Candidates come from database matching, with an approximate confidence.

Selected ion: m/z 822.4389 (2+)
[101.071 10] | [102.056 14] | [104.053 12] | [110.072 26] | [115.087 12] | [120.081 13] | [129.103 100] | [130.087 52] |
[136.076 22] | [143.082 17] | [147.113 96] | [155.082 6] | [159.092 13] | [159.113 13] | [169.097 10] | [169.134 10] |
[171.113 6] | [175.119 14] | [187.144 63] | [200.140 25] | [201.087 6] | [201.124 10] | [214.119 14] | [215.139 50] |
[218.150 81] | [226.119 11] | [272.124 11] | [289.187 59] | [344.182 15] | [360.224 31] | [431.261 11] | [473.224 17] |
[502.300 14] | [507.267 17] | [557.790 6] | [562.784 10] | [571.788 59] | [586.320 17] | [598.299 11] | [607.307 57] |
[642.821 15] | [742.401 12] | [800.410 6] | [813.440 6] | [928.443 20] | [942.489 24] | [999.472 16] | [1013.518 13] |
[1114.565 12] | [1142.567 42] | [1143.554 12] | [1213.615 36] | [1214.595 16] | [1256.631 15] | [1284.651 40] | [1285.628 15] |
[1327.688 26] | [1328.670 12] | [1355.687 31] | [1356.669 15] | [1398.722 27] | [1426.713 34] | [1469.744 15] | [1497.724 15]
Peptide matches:
#1 TLEEIRAEAEAAAAAK: fairly high, 90%
Modified residues: none; Elemental formula: C69H118N20O26; Calculated mass: 1642.8526 Da; Backbone bonds with an ion: 12 of 15; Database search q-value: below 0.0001; Protein match: MIF4G domain-containing protein (NCU07868, U9WGE0); Species: Neurospora crassa
Identified fragments:
102.056 imm E
115.087 internal AA-CO
129.103 y1-H2O
130.087 y1-NH3
143.082 internal AA
147.113 y1
187.144 a2
200.140 y2-H2O
201.087 internal AE
201.124 y2-NH3
214.119 internal AAA
215.139 b2
218.150 y2
272.124 internal AEA
289.187 y3
344.182 b3
360.224 y4
431.261 y5
473.224 b4
502.300 y6
507.267 b9 2+
562.784 b10-H2O 2+
571.788 b10 2+
586.320 y12 2+
598.299 b11-H2O 2+
607.307 b11 2+
642.821 b12 2+
813.440 b7
942.489 b8
1013.518 b9
1142.567 b10
1213.615 b11
1284.651 b12
1327.688 a13
1355.687 b13
1398.722 a14
1426.713 b14

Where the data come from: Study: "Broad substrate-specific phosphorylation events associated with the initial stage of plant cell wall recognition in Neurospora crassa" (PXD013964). Sample: Neurospora crassa. Recorded for this sample: strain: FGSC 2489; genotype: wild type; medium: Vogel's salts, pre-grown on 2% sucrose; treatment: D-galacturonic acid + L-rhamnose; dose: 1 mM each; time: 2 minute. The digest was prepared with trypsin. The peptides were measured on Q Exactive.